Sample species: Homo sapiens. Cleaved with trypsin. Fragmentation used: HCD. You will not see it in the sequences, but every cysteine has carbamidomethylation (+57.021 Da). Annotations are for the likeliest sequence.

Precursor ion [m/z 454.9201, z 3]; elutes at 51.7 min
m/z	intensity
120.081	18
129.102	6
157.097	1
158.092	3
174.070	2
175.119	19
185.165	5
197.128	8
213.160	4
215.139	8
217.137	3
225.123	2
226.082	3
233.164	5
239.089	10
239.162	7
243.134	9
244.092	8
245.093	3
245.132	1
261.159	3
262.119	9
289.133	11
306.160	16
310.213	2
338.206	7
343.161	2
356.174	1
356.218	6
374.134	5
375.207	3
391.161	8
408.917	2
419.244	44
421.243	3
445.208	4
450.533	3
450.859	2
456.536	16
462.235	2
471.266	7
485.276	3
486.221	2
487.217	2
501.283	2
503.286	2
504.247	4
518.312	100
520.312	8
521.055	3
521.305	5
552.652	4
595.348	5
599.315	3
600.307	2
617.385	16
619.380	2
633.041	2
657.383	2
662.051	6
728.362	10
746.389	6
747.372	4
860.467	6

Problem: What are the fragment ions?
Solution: 175.119 -> y1 +R, 306.160 -> y2 +M, 419.244 -> y3 +I, 518.312 -> y4 +V, 617.385 -> y5 +V, 860.467 -> y7 +NE, 243.134 -> b2 +EL, 356.218 -> b3 +L, 503.286 -> b4 +F, 158.092 -> y1-NH3, 289.133 -> y2-NH3, 501.283 -> y4-NH3, 225.123 -> b2-H2O, 338.206 -> b3-H2O, 485.276 -> b4-H2O, 599.315 -> b5-H2O, 600.307 -> b5-NH3, 728.362 -> b6-H2O, 215.139 -> a2, 185.165 -> int VI-CO, 213.160 -> int VI, 217.137 -> int IM-CO, 226.082 -> int NE-H2O, 233.164 -> int LF-CO, 244.092 -> int NE, 245.132 -> int IM, 261.159 -> int LF, 262.119 -> int FN, 343.161 -> int NEV, 391.161 -> int FNE, 504.247 -> int LFNE, 120.081 -> F immonium

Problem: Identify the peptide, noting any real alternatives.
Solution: ELLFNEVVIMR
Conf.: confident
Competing matches: none

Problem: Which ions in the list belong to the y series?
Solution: y1, y2, y3, y4, y5 and y7.

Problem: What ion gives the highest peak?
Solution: The peak at m/z 518.312 is the ion y4, which here means the last 4 residues (VIMR), charge 1+.

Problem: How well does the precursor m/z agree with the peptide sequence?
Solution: m/z (calc) = 454.9198; error = +0.6 ppm.

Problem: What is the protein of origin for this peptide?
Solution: Serine/threonine-protein kinase PAK 4 (PAK4, O96013), residues 361 to 371; it is shared, with other genes numbering 2.